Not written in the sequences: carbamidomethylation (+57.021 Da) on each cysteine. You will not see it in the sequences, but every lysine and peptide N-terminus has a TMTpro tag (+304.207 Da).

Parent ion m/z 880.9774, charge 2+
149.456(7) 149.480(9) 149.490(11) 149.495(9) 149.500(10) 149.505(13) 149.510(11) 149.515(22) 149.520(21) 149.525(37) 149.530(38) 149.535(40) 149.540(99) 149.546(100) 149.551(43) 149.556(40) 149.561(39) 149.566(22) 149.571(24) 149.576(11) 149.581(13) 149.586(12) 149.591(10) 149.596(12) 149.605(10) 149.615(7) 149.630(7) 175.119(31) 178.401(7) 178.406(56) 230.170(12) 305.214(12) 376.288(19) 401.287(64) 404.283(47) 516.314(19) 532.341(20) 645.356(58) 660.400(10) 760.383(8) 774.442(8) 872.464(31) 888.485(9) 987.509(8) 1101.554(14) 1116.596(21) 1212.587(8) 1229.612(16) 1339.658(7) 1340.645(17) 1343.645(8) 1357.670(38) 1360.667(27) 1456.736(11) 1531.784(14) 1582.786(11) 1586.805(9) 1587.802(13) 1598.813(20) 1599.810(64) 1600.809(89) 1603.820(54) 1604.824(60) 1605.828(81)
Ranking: {"VQQNNLDEDLIR": 0.99}
PTMs: only the fixed ones | Error: +0.8 ppm | Explained intensity: 30% | From protein: Ubiquitin-like modifier-activating enzyme 1 (UBA1, P22314) | Organism: Homo sapiens | Specificity: one end was not made by the enzyme | Residues the ladder does not order: none
Labelled peaks:
175.119: y1
305.214: tag ion
376.288: a1
401.287: y3
404.283: b1
516.314: y4
532.341: b2
645.356: y5
660.400: b3
760.383: y6
774.442: b4
872.464: p-NH3^2
888.485: b5
987.509: y8
1101.554: y9
1116.596: b7
1212.587: y10-NH3
1229.612: y10
1339.658: y11-H2O
1340.645: y11-NH3
1343.645: b9-NH3
1357.670: y11
1360.667: b9
1456.736: b10-NH3

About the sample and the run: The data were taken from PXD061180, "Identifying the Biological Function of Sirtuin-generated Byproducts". Organism of origin: Homo sapiens. Protein cleavage by trypsin. Instrument: Orbitrap Fusion Lumos, HCD.